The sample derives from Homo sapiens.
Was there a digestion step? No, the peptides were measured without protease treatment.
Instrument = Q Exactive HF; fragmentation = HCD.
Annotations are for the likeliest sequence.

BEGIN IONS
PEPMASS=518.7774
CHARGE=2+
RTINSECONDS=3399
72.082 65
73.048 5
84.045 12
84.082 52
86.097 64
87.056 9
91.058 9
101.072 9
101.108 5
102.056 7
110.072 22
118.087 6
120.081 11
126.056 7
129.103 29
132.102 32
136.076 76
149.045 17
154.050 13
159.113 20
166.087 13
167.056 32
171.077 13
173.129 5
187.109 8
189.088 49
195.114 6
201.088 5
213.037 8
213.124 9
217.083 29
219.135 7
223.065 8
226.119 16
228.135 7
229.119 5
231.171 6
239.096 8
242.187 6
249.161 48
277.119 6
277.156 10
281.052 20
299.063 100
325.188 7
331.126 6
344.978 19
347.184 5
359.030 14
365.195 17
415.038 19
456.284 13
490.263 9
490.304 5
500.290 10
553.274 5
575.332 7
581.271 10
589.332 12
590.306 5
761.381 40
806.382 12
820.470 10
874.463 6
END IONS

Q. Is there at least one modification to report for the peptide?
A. Negative.

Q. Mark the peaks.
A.
m/z 72.082: V immonium
m/z 86.097: L/I immonium
m/z 189.088: a2
m/z 132.102: y1
m/z 217.083: b2
m/z 110.072: H immonium
m/z 365.195: NIH internal
m/z 456.284: y4
m/z 84.045: E-H2O immonium
m/z 806.382: b7
m/z 581.271: b5
m/z 820.470: y7
m/z 101.072: Q immonium
m/z 87.056: N immonium
m/z 325.188: PQV internal
m/z 102.056: E immonium
m/z 331.126: b3
m/z 231.171: y2
m/z 553.274: a5

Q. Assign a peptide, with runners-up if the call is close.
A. SENIHPQVL
Confidence: very strong

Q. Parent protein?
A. Zinc finger protein 263 (ZNF263, O14978), residues 311 to 319.

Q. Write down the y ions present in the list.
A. y1, y2, y4 and y7.

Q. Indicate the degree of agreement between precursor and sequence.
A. The error is +5.1 ppm, given a calculated m/z of 518.7747.